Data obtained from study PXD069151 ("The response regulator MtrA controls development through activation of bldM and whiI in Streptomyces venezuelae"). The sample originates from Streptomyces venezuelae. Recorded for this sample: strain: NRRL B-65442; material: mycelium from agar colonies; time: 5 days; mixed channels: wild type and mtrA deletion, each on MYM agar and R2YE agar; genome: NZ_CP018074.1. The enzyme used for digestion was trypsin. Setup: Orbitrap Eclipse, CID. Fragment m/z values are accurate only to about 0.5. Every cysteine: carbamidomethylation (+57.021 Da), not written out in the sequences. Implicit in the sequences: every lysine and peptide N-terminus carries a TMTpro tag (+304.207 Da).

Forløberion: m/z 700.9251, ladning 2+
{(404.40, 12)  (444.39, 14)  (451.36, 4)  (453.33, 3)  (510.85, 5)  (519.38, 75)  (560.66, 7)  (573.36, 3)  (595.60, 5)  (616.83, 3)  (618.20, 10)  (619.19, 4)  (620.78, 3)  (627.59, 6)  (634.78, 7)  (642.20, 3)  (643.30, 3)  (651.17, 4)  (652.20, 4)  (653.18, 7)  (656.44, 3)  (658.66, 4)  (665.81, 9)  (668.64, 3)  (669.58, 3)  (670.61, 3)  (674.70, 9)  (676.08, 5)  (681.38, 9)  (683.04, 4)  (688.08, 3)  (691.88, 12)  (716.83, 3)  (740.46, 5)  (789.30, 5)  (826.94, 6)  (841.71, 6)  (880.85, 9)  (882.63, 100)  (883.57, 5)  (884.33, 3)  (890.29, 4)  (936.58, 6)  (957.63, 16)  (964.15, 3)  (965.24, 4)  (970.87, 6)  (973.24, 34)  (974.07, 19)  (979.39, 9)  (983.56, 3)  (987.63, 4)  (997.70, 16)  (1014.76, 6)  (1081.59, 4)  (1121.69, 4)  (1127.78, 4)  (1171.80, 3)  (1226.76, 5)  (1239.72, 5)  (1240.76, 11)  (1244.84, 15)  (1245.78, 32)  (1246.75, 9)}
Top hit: VDPVIEGIVR (50%); or VDPVLEGIVR (50%)
The I/L forms fit the peaks equally well.
Annotation (first sequence):
444.39: y4
573.36: y5 +E
882.63: y8 +PVI
997.70: y9 +D
404.40: b1 +V
519.38: b2 +D
957.63: b6
1014.76: b7 +G
1127.78: b8 +I
1226.76: b9 +V
691.88: precursor-H2O++
883.57: y8 isotope